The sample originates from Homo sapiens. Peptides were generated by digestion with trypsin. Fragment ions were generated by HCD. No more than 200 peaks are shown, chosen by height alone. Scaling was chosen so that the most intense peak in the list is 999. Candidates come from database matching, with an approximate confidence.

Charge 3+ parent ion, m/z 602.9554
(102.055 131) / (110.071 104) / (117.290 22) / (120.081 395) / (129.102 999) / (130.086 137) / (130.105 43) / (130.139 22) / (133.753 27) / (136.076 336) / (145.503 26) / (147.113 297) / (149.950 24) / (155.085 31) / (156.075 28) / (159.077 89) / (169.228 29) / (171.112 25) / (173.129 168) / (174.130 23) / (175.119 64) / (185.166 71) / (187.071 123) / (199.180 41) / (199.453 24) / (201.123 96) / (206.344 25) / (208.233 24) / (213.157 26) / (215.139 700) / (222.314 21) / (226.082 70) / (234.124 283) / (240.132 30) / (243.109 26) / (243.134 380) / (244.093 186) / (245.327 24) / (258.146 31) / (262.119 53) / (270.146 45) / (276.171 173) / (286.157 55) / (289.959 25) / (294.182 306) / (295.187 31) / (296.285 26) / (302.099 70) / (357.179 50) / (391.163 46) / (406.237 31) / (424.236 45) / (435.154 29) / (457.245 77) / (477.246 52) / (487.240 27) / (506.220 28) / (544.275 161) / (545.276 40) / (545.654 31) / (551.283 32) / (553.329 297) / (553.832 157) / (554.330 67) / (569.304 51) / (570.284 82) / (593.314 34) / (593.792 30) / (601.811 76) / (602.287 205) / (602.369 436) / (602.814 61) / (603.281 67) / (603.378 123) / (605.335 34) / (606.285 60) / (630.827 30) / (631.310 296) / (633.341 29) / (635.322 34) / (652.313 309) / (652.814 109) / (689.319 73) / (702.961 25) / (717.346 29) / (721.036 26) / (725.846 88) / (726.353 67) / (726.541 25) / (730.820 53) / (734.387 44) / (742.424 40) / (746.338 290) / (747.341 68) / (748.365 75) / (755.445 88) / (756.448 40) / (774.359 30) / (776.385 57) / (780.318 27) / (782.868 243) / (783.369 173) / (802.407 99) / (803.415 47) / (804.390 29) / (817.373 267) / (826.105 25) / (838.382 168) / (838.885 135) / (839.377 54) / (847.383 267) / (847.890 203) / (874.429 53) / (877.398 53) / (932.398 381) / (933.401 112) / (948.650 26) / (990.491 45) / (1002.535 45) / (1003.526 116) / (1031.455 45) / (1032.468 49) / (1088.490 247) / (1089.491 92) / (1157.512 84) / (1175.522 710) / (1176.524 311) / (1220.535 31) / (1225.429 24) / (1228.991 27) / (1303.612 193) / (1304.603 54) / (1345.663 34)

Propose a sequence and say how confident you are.
1. IENFKSGVDADSSYFK (99%)

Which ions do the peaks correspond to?
147.11 is y1, 294.18 is y2, 457.25 is y3, 544.28 is y4, 631.31 is y5, 746.34 is y6, 817.37 is y7, 932.40 is y8, 1088.49 is y10, 1175.52 is y11, 1303.61 is y12, 652.31 is y12(2+), 725.85 is y13(2+), 782.87 is y14(2+), 847.38 is y15(2+), 243.13 is b2, 357.18 is b3, 990.49 is b9, 129.10 is y1-18, 130.09 is y1-17, 276.17 is y2-18, 1157.51 is y11-18, 774.36 is y14-17(2+), 838.38 is y15-18(2+), 487.24 is b9-17(2+), 215.14 is a2, 159.08 is internal DA-28, 187.07 is internal DA, 226.08 is internal EN-18, 234.12 is internal NF-28, 244.09 is internal EN, 262.12 is internal NF, 302.10 is internal DAD, 391.16 is internal ENF, 477.25 is internal NFKS, 102.06 is imm E, 120.08 is imm F, 136.08 is imm Y, 130.11 is y1-18 iso1, 295.19 is y2 iso1, 545.28 is y4 iso1, 652.81 is y12(2+) iso1, 726.35 is y13(2+) iso1, 747.34 is y6 iso1, 783.37 is y14(2+) iso1, 838.89 is y15-18(2+) iso1, 847.89 is y15(2+) iso1, 933.40 is y8 iso1, 1089.49 is y10 iso1, 1176.52 is y11 iso1

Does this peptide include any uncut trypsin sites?
1 left uncut: after K5.